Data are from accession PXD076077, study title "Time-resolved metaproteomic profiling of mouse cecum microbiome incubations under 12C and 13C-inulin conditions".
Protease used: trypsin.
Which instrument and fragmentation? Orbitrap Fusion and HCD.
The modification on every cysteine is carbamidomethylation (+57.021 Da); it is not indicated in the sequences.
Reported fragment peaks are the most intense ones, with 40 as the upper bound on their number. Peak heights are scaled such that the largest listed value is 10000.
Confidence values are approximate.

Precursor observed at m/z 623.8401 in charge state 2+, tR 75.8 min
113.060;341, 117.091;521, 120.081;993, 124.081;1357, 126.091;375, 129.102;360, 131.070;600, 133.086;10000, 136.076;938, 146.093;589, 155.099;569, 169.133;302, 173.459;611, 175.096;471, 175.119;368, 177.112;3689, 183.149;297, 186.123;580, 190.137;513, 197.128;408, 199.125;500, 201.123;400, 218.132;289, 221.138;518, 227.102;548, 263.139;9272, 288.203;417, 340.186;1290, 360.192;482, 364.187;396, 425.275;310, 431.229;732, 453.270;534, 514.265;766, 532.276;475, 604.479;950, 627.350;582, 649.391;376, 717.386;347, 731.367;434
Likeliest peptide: IPEIPVYATPF, 99%
Modifications: none
Chemical formula: C62H91N11O16
Calculated mass: 1245.6645 Da
Intensity explained: 37%
Measured neutral mass: 1245.666 Da
Termini: one end was not made by the enzyme
Ions assigned: y2 = 263.139 | y3 = 364.187 | b3 = 340.186 | b4 = 453.270 | b6 = 649.391 | a2 = 183.149 | a4 = 425.275 | int PVY = 360.192 | int PVYA = 431.229 | int PVYAT = 532.276 | immonium F = 120.081 | immonium Y = 136.076